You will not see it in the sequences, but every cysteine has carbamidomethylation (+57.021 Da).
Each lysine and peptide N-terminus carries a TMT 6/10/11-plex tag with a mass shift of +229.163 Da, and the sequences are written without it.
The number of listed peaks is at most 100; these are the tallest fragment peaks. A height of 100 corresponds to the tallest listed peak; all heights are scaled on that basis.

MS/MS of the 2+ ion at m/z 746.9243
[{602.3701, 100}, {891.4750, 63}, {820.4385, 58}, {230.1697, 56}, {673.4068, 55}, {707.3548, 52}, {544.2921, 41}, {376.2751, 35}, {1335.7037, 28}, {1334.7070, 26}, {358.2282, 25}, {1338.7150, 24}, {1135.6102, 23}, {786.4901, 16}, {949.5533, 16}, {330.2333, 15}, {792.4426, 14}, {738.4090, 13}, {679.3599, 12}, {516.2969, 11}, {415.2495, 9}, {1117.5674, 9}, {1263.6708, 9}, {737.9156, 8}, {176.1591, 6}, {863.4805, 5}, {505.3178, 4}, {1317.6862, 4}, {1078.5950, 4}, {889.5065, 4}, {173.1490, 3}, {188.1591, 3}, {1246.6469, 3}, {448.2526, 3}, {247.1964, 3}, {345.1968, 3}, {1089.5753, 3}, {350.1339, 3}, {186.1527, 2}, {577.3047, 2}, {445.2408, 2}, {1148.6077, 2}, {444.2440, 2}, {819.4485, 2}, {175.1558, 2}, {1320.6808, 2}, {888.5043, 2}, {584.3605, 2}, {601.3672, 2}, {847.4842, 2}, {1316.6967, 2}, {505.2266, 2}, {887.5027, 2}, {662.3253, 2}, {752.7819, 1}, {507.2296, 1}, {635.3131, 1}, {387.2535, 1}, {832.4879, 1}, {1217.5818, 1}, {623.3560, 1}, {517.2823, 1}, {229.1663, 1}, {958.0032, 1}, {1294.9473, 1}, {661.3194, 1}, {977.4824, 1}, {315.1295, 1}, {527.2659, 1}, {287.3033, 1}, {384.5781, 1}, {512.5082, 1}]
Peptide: GQEVFTPEK
Estimated confidence: 60%
Alternatives: GQEVFTEPK 10%
Annotated peaks, assuming the first: 376.28 y1, 505.32 y2, 602.37 y3, 949.55 y6, 1078.60 y7, 415.25 b2, 544.29 b3, 891.48 b6, 1117.57 b8, 584.36 y3-H2O, 527.27 b3-NH3, 387.25 a2, 516.30 a3, 863.48 a6, 1089.58 a8, 737.92 precursor-H2O²⁺, 738.41 precursor-NH3²⁺, 445.24 internal VFTP, 230.17 cleaved tag

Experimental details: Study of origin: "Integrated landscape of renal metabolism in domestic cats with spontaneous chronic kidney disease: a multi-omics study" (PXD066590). The sample derives from Felis catus. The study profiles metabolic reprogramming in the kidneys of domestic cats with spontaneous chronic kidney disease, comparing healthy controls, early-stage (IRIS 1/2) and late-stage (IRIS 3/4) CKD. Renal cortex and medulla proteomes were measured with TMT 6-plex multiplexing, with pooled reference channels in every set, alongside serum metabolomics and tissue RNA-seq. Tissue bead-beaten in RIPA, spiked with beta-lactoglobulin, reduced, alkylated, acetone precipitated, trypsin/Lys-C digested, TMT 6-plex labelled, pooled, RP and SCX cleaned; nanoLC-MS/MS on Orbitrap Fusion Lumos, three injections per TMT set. Experimental condition: material: kidney cortex. Digestion was done with trypsin. The mass spectrometer was Orbitrap Fusion Lumos.